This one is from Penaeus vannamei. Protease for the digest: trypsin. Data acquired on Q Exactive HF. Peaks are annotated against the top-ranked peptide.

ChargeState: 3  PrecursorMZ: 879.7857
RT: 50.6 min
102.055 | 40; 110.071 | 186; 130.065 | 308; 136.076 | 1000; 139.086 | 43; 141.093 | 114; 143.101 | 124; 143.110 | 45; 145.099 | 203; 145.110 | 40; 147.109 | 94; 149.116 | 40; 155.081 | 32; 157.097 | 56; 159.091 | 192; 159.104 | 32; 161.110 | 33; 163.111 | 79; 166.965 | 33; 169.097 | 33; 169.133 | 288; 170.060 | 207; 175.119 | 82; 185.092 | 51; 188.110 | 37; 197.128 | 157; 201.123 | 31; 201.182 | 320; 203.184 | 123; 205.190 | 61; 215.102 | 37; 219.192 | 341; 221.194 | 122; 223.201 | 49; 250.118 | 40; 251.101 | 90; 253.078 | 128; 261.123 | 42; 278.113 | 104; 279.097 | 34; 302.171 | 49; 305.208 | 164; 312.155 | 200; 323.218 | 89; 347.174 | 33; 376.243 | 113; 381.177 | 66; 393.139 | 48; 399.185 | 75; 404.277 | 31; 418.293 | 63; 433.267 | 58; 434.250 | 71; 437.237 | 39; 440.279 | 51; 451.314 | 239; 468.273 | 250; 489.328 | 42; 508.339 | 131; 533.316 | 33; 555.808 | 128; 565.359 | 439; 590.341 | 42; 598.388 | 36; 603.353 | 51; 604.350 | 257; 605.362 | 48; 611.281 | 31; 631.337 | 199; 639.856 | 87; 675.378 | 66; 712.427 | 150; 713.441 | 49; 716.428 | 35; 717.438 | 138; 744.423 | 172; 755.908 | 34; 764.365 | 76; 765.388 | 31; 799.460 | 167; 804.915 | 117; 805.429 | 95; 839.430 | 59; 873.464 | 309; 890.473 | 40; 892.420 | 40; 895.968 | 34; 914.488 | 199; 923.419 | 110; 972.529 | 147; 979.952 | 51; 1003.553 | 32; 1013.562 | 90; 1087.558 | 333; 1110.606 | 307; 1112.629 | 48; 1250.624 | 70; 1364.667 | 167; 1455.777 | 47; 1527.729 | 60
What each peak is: imm. E = 102.055, imm. Y = 136.076, int. PV-CO = 169.133, int. PV = 197.128, int. VD = 215.102, int. YN-CO = 250.118, int. DY-CO = 251.101, int. YP = 261.123, int. YN = 278.113, int. DY = 279.097, int. PVD = 312.155, int. DYN = 393.139, int. PVDS = 399.185, a1 = 440.279, y1 = 451.314, b1 = 468.273, y2 = 508.339, y8^2+ = 555.808, y3 = 565.359, b2 = 631.337, y4 = 712.427, a3 = 716.428, b3 = 744.423, y5 = 799.460, b4 = 873.464, y6 = 914.488, b5 = 972.529, y7 = 1013.562, b6 = 1087.558, y8 = 1110.606, b7 = 1250.624, b8 = 1364.667, b9 = 1527.729
Assignment: [iTRAQ8plex]-YYLEVDYNYPVDSFGGK[iTRAQ8plex]
ID confidence: 0.99
Mods: an iTRAQ 8-plex tag on the N-terminus and an iTRAQ 8-plex tag on K17
Error: +3.5 ppm
Matched intensity: 50%
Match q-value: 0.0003